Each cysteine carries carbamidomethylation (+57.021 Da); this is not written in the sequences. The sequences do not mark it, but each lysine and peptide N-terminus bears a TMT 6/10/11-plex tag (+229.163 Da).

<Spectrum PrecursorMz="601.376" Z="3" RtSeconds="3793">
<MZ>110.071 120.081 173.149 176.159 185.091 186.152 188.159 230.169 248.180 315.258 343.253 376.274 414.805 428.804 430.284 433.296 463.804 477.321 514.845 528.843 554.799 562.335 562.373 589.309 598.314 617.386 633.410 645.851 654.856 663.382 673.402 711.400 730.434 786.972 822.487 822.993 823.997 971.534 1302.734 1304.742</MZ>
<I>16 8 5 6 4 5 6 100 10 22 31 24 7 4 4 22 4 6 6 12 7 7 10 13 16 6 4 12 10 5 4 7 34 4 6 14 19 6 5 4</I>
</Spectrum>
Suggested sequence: LPEKWQSVK (99%)
Mods: only the fixed ones
Elemental formula: C76[13C]12H143N16[15N]3O20
Theoretical neutral mass: 1801.1070 Da
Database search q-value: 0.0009
From protein: Ribosomal L1 domain-containing protein 1 (Rsl1d1, Q8BVY0)
Location: 240-248
Matched peaks: 230.17 cleaved tag; 315.26 a1; 343.25 b1; 376.27 y1; 463.80 b4++; 562.37 y3; 617.39 y6++; 673.40 y4-NH3; 730.43 y8++

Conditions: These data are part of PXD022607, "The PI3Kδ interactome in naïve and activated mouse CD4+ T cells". The biological source of the sample is Mus musculus. Recorded for this sample: material: CD4+ T cell blasts; extract: streptavidin affinity purification; mixed: p110δ-AviTag vs control pull-down, unstimulated vs TCR-stimulated. The enzyme used for digestion was trypsin. Tandem mass spectra were obtained on Q Exactive Plus by means of HCD fragmentation.